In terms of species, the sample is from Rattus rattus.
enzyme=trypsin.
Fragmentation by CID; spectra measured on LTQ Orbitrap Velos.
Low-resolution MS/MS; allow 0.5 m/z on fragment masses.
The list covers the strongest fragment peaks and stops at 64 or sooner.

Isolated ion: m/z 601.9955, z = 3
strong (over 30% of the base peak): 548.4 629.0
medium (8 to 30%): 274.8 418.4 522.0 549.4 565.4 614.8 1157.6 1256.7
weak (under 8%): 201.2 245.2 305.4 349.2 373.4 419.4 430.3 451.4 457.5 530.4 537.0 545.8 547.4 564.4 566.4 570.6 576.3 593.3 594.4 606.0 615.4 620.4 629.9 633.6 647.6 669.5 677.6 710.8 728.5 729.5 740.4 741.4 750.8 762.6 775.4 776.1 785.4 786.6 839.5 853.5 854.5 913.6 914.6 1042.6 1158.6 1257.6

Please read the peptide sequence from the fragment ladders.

A neutral mass of 1802.965 Da follows from the precursor at m/z 601.9955 with charge 3+.

y series from the C-terminal end, starting value H2O + H+ (19.018):
y1 451.4: +432.4 = K(+304.21)
y2 548.4: +97.0 = P
y4 762.6: +214.2 = tentatively D + V, or L/I + T, order unknown
Step from the final y ion to the whole peptide (MH+): 1041.4 = an unresolved gap

The b ladder begins at 1.007 (a proton) and is read from the N-terminus:
b1 418.4: +417.4 = L/I with the terminal +304.21
b2 565.4: +147.0 = maybe F, or M(+15.99)
b3 728.5: +163.1 = Y
b4 785.4: +56.9 = G
b5 913.6: +128.2 = Q
b6 1042.6: +129.0 = E
b7 1157.6: +115.0 = D
b8 1256.7: +99.1 = V
How far from the last b ion to MH+ minus water? 529.3 = tentatively K(+304.21) + P, order unknown

Reading, N- to C-terminus: [iTRAQ8plex]-L[147.0]YGQEDVPK[iTRAQ8plex] (unresolved stretches are given as masses). Mass does not tell L from I, so L stands for either.

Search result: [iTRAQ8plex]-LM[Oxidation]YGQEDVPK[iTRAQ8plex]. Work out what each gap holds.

147.0 = M[Oxidation] (calculated 147.035)
Calculated mass 1802.970 Da; observed 1802.965 Da.

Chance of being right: 99%
Labelled peaks: 274.8 (y2²⁺), 418.4 (b1), 419.4 (b1 13C), 451.4 (y1), 457.5 (b5²⁺), 522.0 (b6²⁺), 547.4 (b2-H2O), 548.4 (y2), 549.4 (y2 13C), 565.4 (b2), 566.4 (b2 13C), 629.0 (b8²⁺), 728.5 (b3), 729.5 (b3 13C), 762.6 (y4), 785.4 (b4), 786.6 (b4 13C), 913.6 (b5), 914.6 (b5 13C), 1042.6 (b6), 1157.6 (b7), 1158.6 (b7 13C), 1256.7 (b8), 1257.6 (b8 13C)